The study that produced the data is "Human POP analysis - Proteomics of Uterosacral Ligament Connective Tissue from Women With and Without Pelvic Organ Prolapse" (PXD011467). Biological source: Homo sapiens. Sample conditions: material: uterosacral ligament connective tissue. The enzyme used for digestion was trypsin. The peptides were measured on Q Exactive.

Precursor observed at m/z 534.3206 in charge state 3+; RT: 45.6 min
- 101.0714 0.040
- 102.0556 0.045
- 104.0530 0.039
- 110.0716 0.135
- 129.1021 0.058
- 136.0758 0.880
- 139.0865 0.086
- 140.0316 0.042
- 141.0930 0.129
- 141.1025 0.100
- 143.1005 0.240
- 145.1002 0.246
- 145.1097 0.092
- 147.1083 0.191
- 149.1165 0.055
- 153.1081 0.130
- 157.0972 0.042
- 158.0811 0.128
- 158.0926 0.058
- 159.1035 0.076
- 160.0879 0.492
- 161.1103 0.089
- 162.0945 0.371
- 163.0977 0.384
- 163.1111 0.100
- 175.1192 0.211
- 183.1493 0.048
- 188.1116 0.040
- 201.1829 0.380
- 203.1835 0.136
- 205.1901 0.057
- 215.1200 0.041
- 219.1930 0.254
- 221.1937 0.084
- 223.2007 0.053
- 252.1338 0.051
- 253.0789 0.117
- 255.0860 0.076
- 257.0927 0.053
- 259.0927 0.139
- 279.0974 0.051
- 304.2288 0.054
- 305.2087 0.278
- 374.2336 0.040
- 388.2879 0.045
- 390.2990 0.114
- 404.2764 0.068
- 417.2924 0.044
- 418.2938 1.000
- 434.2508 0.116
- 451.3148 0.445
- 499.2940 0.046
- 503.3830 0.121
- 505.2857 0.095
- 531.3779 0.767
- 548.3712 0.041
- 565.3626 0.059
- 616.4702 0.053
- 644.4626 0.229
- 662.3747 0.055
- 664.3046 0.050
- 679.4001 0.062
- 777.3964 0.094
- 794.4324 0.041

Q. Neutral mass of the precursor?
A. 1599.940 Da. Working: subtract the proton mass 1.00728 from the m/z, then multiply by 3.

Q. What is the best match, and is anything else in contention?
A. [iTRAQ8plex]-LLIYDNNK[iTRAQ8plex], probability 99%

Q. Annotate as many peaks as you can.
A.
451.3148: y1
565.3626: y2
679.4001: y3
794.4324: y4
418.2938: b1
531.3779: b2
644.4626: b3
662.3747: y3-NH3
777.3964: y4-NH3
390.2990: a1
503.3830: a2
616.4702: a3
136.0758: immonium Y
305.2087: cleaved tag

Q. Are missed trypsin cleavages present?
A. No, none.

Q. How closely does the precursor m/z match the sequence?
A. The mass error is -2.9 ppm, as the calculated m/z is 534.3221.

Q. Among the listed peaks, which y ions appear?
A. y1, y2, y3 and y4.